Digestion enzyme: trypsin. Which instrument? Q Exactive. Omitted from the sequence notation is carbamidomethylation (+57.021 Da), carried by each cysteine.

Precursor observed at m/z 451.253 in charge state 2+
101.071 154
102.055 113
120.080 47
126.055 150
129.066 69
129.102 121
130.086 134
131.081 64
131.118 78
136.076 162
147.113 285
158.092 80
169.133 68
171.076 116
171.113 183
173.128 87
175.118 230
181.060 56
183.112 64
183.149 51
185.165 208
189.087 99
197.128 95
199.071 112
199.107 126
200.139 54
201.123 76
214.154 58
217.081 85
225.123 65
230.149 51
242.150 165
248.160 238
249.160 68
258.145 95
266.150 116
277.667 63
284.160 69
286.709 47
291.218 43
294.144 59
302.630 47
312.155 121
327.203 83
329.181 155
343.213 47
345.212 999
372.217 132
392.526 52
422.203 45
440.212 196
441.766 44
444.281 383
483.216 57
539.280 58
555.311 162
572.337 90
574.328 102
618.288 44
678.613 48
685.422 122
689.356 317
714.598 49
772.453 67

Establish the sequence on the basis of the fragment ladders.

The precursor ion at m/z 451.253 carries charge 2+, so its neutral mass is 900.491 Da.

Reading from the C-terminal end, the y series starts at water plus a proton (19.018):
y1 147.113: +128.095 = K
y2 248.160: +101.047 = T
y3 345.212: +97.052 = P
y4 444.281: +99.069 = V
y5 572.337: +128.056 = Q
y6 685.422: +113.085 = L/I
y7 772.453: +87.031 = S
What is left from the last y ion to MH+: 129.05 = E

Peptide match ESLQVPTK; calc. mass 900.492 Da. Telling L from I takes more than these masses.

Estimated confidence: confident
Annotated peaks: 101.07 (imm. Q), 102.06 (a1), 129.10 (y1-H2O), 130.09 (y1-NH3), 147.11 (y1), 169.13 (int(VP-CO)), 171.11 (int(PT-CO)), 173.13 (int(SL-CO)), 183.11 (int(SL-H2O)), 189.09 (a2), 197.13 (int(VP)), 199.07 (b2-H2O), 199.11 (int(PT)), 201.12 (int(SL)), 214.15 (int(LQ-CO)), 217.08 (b2), 230.15 (y2-H2O), 242.15 (int(LQ)), 248.16 (y2), 277.67 (y5-H2O++), 312.16 (b3-H2O), 327.20 (y3-H2O), 329.18 (int(SLQ)), 343.21 (y6++), 345.21 (y3), 440.21 (b4-H2O), 444.28 (y4), 539.28 (b5-H2O), 555.31 (y5-NH3), 572.34 (y5), 685.42 (y6), 772.45 (y7)